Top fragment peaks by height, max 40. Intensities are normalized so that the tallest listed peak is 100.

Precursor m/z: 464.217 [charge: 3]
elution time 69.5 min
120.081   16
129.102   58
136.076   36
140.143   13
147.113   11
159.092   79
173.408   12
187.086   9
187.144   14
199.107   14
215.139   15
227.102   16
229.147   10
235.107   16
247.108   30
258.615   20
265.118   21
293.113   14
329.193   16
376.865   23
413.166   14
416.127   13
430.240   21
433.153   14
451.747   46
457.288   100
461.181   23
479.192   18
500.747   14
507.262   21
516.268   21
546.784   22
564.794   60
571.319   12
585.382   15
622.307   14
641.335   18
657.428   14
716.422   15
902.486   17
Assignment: M[Oxidation]DPEGEMKPGRK
Confidence in the match: fairly confident
Theoretical neutral mass: 1389.6381 Da; Bonds covered: 8 of 11; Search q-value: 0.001; From protein: Activated RNA polymerase II transcriptional coactivator p15 (SUB1, P53999); Measured neutral mass: 1389.629 Da; Peptide ends: one end was not made by the enzyme; Order not fixed by the main ion series: G5-E6, P9-R11
Annotated peaks:
147.113	y1
457.288	y4
229.147	y4^2+
585.382	y5
716.422	y6
902.486	y8
451.747	y8^2+
516.268	y9^2+
564.794	y10^2+
376.865	y10^3+
622.307	y11^2+
129.102	y1-18
507.262	y9-18^2+
413.166	int(PEGE)

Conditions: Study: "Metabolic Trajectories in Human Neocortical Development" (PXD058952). The biological material was derived from Homo sapiens. Peptides were produced with trypsin as the protease. Fragment spectra were generated by HCD and measured on Orbitrap Fusion.